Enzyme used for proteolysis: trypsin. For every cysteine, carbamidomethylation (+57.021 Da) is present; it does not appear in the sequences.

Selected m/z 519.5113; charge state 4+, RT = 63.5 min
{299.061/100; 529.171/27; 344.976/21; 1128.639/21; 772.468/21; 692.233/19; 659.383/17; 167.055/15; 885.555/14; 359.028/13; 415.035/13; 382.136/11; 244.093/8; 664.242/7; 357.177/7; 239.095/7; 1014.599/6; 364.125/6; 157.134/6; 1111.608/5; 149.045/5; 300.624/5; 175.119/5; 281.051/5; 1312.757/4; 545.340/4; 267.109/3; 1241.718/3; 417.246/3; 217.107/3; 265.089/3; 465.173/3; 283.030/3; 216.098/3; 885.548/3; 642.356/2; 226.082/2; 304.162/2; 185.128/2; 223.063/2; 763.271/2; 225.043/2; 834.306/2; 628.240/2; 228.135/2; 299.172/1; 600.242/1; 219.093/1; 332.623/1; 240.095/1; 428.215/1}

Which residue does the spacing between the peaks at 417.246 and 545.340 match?
The two peaks differ by 128.094; this matches lysine (K), residue mass 128.095.

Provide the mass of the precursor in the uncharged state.
2074.016 Da. Working: subtract the proton mass 1.00728 from the m/z, then multiply by 4.

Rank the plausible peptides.
HEDM[Oxidation]YAAINELINKLER (near certain, 99%)

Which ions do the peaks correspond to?
157.134 internal AI-CO, 175.119 y1, 185.128 internal AI, 216.098 internal NE-CO, 226.082 internal NE-H2O, 228.135 internal IN, 244.093 internal NE, 265.089 b4²⁺, 267.109 b2, 299.172 internal AIN, 304.162 y2, 357.177 internal INE, 364.125 b3-H2O, 382.136 b3, 417.246 y3, 428.215 internal AINE, 465.173 b4-CH4SO, 529.171 b4, 545.340 y4, 628.240 b5-CH4SO, 642.356 y5-NH3, 659.383 y5, 664.242 a5, 692.233 b5, 763.271 b6, 772.468 y6, 834.306 b7, 885.555 y7, 1014.599 y8, 1111.608 y9-NH3, 1128.639 y9, 1241.718 y10, 1312.757 y11